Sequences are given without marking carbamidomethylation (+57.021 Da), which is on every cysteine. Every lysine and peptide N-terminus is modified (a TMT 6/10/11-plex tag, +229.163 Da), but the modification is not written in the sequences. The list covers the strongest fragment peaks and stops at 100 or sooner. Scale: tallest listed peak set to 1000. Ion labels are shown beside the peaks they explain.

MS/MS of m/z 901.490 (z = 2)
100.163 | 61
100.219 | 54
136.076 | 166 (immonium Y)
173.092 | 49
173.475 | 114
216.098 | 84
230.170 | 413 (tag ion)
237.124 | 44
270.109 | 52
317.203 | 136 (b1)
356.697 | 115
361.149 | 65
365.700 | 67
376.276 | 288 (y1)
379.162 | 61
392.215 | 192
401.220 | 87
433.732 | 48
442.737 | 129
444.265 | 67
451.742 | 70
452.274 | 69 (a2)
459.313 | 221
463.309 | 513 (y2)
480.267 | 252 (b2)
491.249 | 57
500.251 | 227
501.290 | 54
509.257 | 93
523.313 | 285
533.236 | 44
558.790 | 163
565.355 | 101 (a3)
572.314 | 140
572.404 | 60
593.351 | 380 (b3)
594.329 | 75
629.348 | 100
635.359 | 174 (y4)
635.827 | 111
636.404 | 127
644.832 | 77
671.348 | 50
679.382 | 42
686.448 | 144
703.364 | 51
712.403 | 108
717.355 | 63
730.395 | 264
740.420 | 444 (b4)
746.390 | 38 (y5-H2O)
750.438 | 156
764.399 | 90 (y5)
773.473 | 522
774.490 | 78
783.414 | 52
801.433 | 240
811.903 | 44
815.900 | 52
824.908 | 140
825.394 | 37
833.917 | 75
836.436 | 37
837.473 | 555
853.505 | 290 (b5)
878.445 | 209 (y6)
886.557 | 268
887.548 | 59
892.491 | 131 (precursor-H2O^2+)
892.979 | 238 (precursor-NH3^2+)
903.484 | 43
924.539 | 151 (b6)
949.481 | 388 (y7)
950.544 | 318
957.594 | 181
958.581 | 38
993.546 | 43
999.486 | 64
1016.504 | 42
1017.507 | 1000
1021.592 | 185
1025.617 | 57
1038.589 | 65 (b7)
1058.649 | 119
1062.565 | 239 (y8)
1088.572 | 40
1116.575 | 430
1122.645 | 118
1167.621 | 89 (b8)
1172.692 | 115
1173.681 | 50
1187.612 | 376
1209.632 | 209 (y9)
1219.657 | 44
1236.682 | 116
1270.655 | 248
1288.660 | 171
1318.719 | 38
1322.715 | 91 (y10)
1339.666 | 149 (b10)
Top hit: SYLFIANEGDSK
Probability: 99%
Modified residues: only the fixed ones
Elemental formula: C76[13C]8H130N16[15N]2O25
Calculated mass: 1800.9664 Da
Cleavages seen: 10 of 11
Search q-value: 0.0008
Source protein: Choice-of-anchor I domain-containing protein (CHLRE_08g359300v5, A8JGF3)
Protein positions: 364-375
Species: Chlamydomonas reinhardtii
Stretches of unproven order: G9-D10

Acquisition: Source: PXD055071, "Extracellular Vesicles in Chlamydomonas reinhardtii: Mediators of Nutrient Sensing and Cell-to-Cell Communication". The sample was taken from Chlamydomonas reinhardtii. Experimental condition: material: extracellular vesicles from culture medium. Digestion of the proteins employed trypsin. The measurements used Orbitrap Fusion as the mass spectrometer and HCD for fragmentation.